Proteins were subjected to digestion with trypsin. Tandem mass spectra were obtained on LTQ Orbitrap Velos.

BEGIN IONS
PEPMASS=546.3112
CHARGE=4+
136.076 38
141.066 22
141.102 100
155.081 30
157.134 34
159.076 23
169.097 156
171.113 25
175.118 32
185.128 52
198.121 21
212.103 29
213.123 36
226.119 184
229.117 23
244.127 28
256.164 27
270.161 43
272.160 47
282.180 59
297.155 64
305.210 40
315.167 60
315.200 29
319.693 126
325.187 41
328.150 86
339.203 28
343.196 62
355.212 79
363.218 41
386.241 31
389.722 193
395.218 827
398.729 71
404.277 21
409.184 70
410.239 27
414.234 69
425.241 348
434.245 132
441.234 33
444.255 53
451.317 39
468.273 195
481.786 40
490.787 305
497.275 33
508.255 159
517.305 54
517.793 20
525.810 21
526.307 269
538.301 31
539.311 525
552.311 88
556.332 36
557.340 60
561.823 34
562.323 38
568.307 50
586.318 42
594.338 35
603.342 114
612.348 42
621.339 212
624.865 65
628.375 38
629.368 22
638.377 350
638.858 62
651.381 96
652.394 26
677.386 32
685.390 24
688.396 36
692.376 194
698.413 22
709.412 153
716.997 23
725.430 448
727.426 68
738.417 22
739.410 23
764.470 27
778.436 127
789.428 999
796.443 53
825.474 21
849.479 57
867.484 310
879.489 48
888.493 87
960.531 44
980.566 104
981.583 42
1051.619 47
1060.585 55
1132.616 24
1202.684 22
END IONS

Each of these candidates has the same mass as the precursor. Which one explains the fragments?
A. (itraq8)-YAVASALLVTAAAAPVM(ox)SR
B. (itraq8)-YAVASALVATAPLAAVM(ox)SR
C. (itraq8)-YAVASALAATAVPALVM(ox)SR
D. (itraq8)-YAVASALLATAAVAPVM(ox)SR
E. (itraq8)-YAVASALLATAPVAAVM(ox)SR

Final answer: C, (itraq8)-YAVASALAATAVPALVM(ox)SR. For the b and y ions, the match counts are 10 for A, 10 for B, 17 for C, 10 for D and 10 for E.

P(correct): 0.99
Interpreted peaks:
m/z 789.428: y7
m/z 395.218: y7²⁺
m/z 539.311: b2
m/z 725.430: y7-CH4SO
m/z 638.377: b3
m/z 867.484: b6
m/z 621.339: y5
m/z 468.273: b1
m/z 692.376: y6
m/z 226.119: internal AAT-H2O
m/z 508.255: y4
m/z 169.097: internal PA
m/z 709.412: b4
m/z 778.436: b5-H2O
m/z 980.566: b7
m/z 141.102: internal PA-CO
m/z 888.493: y8
m/z 409.184: y3
m/z 343.196: internal ASAL
m/z 557.340: y5-CH4SO
m/z 315.167: internal AATA
m/z 282.180: internal PAL
m/z 849.479: b6-H2O
m/z 1060.585: y10
m/z 796.443: b5
m/z 444.255: y4-CH4SO
m/z 185.128: internal AL
m/z 1051.619: b8
m/z 272.160: internal SAL
m/z 363.218: y7-CH4SO²⁺
m/z 305.210: intact tag
m/z 628.375: y6-CH4SO
m/z 136.076: imm(Y)
m/z 157.134: internal AL-CO
m/z 175.118: y1
m/z 244.127: internal AAT
m/z 339.203: internal AVPA
m/z 256.164: internal ALA
m/z 171.113: internal AV
m/z 685.390: y14-NH3²⁺
m/z 159.076: internal AS
m/z 141.066: internal AS-H2O